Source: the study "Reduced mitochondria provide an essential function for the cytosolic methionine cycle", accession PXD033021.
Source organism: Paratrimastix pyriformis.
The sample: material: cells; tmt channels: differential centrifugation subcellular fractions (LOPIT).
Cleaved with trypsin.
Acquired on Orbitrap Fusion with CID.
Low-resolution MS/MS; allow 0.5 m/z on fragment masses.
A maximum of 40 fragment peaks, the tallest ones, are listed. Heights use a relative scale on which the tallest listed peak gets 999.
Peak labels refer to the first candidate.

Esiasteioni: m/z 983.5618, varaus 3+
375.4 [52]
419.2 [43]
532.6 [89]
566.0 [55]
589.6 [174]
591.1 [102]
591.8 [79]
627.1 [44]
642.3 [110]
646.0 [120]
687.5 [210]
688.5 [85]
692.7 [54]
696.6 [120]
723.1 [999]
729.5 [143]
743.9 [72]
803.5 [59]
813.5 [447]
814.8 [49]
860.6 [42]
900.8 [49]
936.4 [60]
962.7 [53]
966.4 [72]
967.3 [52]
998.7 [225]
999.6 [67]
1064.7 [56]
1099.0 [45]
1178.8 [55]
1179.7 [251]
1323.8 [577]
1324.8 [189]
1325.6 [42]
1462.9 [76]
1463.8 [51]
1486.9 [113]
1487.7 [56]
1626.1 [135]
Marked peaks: {"375.4": "y3 +AER", "642.3": "y6 +PAV", "729.5": "y7 +S", "998.7": "y10 +PTA", "1323.8": "y13 +PDL", "1486.9": "y14 +Y", "743.9": "y14(2+)", "1064.7": "b9", "589.6": "b10(2+) +L", "646.0": "b11(2+) +L", "1462.9": "b13 +TA", "1626.1": "b14 +Y", "813.5": "b14(2+)", "723.1": "b13-H2O(2+)", "696.6": "a6 or b12(2+)", "999.6": "y10 iso1", "1463.8": "b13 iso1", "1487.7": "y14 iso1"}
Putative IDs:
1) (+229.16)-AGVVAPLVQLLTAYPDLPTASPAVAER | 0.90
PTMs: a TMT 6/10/11-plex tag on the N-terminus | Elemental formula: C132[13C]4H223N32[15N]O39 | Monoisotopic mass: 2947.6585 Da | Precursor mass error: +1.7 ppm | Bond coverage: 9 of 26 | Protein: Vacuolar protein 8 (PAPYR_2842, A0ABQ8UUE2) | Species: Paratrimastix pyriformis